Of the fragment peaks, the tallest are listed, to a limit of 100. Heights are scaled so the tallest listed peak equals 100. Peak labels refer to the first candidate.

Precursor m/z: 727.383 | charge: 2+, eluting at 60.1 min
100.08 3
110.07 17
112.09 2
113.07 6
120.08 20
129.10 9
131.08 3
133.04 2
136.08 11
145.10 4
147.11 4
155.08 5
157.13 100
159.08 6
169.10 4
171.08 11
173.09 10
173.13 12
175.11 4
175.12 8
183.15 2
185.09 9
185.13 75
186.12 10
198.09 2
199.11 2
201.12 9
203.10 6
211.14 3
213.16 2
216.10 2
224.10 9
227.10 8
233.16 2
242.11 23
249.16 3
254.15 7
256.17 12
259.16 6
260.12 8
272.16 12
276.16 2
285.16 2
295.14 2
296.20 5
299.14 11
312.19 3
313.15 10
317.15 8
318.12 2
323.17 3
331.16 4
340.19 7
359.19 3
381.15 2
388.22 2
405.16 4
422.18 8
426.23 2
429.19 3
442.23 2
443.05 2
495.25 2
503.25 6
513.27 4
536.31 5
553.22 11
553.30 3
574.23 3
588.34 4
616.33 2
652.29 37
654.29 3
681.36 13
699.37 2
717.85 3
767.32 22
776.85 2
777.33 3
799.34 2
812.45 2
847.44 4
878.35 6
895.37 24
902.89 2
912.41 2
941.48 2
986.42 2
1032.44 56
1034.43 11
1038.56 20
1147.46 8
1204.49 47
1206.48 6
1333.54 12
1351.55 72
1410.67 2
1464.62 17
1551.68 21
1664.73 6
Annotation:
- y1, 147.11
- y2, 276.16
- y4, 536.31
- y5, 699.37
- y6, 812.45
- y7, 941.48
- y8, 1038.56
- b2, 203.10
- b3, 317.15
- b5, 513.27
- y1-H2O, 129.10
- y5-H2O, 681.36
- b2-H2O, 185.09
- b3-H2O, 299.14
- b5-H2O, 495.25
- a2, 175.11
- F immonium, 120.08
- Y immonium, 136.08
Rank 1: TTNVPEIYLFEK
Estimated confidence: highly likely
Chemical formula: C68H104N14O21 | Intensity explained: 14% | Backbone bonds with an ion: 9 of 11 | Protein match: Hexokinase (FUT82_04650, A0A0B7GQK8) | Neutral mass: 1452.751 Da
Probably co-isolated: ALATSALSIFGDHQDVMSC[Carbamidomethyl]R (3+), giving y1 175.12, b2 185.13, b3 256.17, y3 422.18, y4 553.22, y5 652.29, y6 767.32, y7 895.37, y8 1032.44, y9 1147.46, y10 1204.49, y11 1351.55

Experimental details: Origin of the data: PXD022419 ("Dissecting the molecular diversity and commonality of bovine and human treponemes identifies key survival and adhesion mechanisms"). Sample details: material: cell pellet. Peptides were generated by digestion with trypsin. Analysis was carried out on Q Exactive.